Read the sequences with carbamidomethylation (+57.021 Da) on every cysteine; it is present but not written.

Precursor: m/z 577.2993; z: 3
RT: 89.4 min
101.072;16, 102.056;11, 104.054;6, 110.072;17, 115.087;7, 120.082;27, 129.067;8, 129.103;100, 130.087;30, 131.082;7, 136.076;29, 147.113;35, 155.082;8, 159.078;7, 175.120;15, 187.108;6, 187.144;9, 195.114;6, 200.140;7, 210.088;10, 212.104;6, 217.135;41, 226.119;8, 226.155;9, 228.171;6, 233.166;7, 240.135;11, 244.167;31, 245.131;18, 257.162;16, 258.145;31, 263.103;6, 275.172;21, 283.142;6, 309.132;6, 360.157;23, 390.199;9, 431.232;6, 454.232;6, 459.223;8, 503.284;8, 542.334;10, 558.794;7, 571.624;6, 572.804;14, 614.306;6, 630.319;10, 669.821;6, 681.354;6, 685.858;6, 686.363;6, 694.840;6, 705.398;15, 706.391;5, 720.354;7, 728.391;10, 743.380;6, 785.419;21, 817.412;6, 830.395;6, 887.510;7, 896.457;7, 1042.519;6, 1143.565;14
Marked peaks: 147.113 y1 | 275.172 y2 | 390.199 y3 | 503.284 y4 | 728.391 y6 | 785.419 y7 | 1042.519 y9 | 1143.565 y10 | 743.380 y13²⁺ | 245.131 b2 | 360.157 b3 | 459.223 b4 | 817.412 b7 | 614.306 b11²⁺ | 129.103 y1-H2O | 130.087 y1-NH3 | 257.162 y2-H2O | 258.145 y2-NH3 | 896.457 y8-NH3 | 217.135 a2 | 431.232 a4 | 571.624 p-NH3³⁺ | 155.082 internal GP | 226.119 internal PQ | 228.171 internal VK | 263.103 internal FD | 283.142 internal QGP | 454.232 internal PQID | 101.072 Q immonium | 102.056 E immonium | 120.082 F immonium
Top hit: PFDVKTEQGPQIDQK
Assignment confidence: very high, 99%
Formula: C76H120N20O26; Monoisotopic mass: 1728.8683 Da; Mass error: +4.5 ppm; Intensity explained: 62%; Backbone bonds with an ion: 12 of 14; Observed mass: 1728.876 Da

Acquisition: organism=Homo sapiens. Recorded for this sample: material: cell line; strain: IOSE397. Precursors were fragmented using HCD.